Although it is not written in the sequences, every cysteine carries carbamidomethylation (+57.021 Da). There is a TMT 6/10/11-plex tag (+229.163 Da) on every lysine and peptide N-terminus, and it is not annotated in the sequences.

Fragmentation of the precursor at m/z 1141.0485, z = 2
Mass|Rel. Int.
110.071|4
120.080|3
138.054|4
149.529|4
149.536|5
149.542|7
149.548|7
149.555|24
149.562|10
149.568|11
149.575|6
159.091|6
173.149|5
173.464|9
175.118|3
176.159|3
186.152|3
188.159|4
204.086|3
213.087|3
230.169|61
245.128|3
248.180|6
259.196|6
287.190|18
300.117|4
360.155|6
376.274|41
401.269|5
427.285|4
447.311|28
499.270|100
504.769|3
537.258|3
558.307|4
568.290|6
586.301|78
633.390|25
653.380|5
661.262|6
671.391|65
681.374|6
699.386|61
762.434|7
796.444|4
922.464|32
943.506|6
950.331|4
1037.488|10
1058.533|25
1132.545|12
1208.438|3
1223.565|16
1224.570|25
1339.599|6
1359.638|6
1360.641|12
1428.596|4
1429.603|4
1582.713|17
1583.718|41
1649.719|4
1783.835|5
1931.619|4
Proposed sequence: GPDSIPFDWDCEWAK, probability 99%
Formula: C99[13C]8H151N21[15N]2O30S; Monoisotopic mass: 2280.0927 Da; Precursor mass error: -4.5 ppm; Explained intensity: 73%; Cleavages seen: 13 of 14; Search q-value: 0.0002; Measured neutral mass: 2280.082 Da
Identified fragments: [(499.270, "b3+"), (586.301, "b4+"), (671.391, "a5+"), (230.169, "intact tag"), (699.386, "b5+"), (376.274, "y1+"), (922.464, "y5+"), (447.311, "y2+"), (1058.533, "b8+"), (633.390, "y3+"), (287.190, "b1+"), (1582.713, "y10+"), (1223.565, "y7+"), (1132.545, "precursor-NH3++"), (1037.488, "y6+"), (762.434, "y4+"), (661.262, "int(PFDWD)"), (681.374, "b5-H2O+"), (568.290, "b4-H2O+"), (159.091, "immonium W"), (259.196, "a1+"), (360.155, "int(PFD)"), (943.506, "b7+"), (1359.638, "b10+"), (796.444, "b6+"), (558.307, "a4+"), (300.117, "int(PDS)"), (120.080, "immonium F"), (213.087, "int(PD)"), (245.128, "int(PF)")]

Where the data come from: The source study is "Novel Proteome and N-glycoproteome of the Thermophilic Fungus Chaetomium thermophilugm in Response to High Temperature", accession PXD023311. The sample was obtained from Thermochaetoides thermophila. The sample: strain: CGMCC 3.17990; material: mycelium; medium: CCM medium; time: 3 days growth; temperature: 30, 50 and 55 °C mixed in one TMT set; fraction: 14. The enzyme used for digestion was trypsin. Mass spectrometer: Q Exactive Plus. Fragmentation method: HCD.